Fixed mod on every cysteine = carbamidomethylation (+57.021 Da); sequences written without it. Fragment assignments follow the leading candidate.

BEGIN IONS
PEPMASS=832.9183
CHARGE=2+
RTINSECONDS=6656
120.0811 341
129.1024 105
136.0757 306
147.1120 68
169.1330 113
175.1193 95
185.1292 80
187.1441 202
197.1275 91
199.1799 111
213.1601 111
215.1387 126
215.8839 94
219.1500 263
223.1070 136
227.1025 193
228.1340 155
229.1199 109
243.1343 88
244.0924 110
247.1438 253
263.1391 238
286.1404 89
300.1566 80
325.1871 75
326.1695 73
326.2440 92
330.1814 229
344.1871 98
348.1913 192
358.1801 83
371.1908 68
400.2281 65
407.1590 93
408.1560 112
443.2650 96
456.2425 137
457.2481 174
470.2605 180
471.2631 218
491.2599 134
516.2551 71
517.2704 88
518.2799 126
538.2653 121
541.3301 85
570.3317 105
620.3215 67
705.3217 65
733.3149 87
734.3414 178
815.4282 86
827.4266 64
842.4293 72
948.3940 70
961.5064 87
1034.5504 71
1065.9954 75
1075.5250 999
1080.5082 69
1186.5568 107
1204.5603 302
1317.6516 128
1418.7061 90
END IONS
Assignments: [(120.0811, "imm. F"), (129.1024, "y1-H2O"), (147.1120, "y1"), (219.1500, "a2"), (247.1438, "b2"), (330.1814, "b3-H2O"), (348.1913, "b3"), (443.2650, "b4-H2O"), (491.2599, "y4"), (538.2653, "y9++"), (734.3414, "y6"), (1075.5250, "y9"), (1186.5568, "y10-H2O"), (1204.5603, "y10"), (1317.6516, "y11"), (1418.7061, "y12")]
Putative peptide: VFTIEPMINEGTWK
P(correct): 0.99
Alternatives: none in contention
Modifications: none | Monoisotopic mass: 1663.8280 Da | Bond coverage: 7 of 13 | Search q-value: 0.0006 | Termini: one end was not made by the enzyme | Residues whose order the peaks leave open: V1-F2, P6-I8, N9-E10, G11-W13

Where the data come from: Proteins were proteolysed with trypsin. Acquired with HCD fragmentation.